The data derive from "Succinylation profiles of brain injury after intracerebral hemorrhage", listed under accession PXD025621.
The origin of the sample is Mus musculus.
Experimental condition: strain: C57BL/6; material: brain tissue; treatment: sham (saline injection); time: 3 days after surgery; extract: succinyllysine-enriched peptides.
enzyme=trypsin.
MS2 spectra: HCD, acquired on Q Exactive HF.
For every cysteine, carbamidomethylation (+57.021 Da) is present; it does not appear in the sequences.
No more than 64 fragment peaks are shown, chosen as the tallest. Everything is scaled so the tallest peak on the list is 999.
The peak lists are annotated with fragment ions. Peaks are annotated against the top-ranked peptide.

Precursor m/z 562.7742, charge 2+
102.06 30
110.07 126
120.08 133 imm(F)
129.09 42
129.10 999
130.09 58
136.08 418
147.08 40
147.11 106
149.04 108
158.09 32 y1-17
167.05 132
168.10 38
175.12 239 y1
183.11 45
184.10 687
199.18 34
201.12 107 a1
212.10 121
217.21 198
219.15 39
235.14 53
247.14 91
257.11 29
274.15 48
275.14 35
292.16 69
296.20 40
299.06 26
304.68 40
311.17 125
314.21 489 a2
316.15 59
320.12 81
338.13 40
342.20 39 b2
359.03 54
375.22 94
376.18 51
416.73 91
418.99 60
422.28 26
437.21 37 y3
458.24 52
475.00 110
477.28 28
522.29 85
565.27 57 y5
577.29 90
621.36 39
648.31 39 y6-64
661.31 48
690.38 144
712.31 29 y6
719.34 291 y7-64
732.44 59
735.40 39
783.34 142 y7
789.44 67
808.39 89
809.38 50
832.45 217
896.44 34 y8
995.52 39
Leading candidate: K[Succinyl]IAM[Oxidation]GAFDR
Confidence: 75%
Other candidates: another sequence or form, probability 25%
Neutral mass: 1123.534 Da